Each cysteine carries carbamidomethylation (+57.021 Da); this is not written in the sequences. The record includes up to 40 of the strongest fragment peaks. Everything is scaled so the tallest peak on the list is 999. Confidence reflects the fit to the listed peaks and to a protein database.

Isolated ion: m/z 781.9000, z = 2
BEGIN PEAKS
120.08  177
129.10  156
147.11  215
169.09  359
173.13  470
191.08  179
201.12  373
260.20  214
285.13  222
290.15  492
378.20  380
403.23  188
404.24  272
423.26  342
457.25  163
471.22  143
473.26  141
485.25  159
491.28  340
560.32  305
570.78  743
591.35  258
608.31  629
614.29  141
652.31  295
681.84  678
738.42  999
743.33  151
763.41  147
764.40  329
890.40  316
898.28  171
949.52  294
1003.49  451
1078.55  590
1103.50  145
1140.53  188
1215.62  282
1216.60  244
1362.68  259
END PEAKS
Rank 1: TVFHEEFIHYLK, 0.99
Chemical formula: C76H107N17O19; Calculated monoisotopic mass: 1561.7929 Da; Error: -4.8 ppm; Bonds covered: 10 of 11; Protein match: Condensin complex subunit 3 (NCAPG, Q9BPX3); Residues: 42-53; Taxon: Homo sapiens; Observed mass: 1561.785 Da; Order not fixed by the main ion series: T1-V2
Fragment annotation:
- 147.11: y1
- 260.20: y2
- 423.26: y3
- 560.32: y4
- 949.52: y7
- 1078.55: y8
- 1215.62: y9
- 608.31: y9(2+)
- 1362.68: y10
- 681.84: y10(2+)
- 201.12: b2
- 485.25: b4
- 614.29: b5
- 743.33: b6
- 890.40: b7
- 1003.49: b8
- 570.78: b9(2+)
- 652.31: b10(2+)
- 129.10: y1-H2O
- 173.13: a2
- 457.25: a4
- 285.13: int FH
- 120.08: imm F

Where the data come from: The sample was prepared from Homo sapiens. The sample: run type: fraction series; strain: HEK293; material: cells; fraction: 17. For digestion, trypsin was used. The fragmentation method was HCD.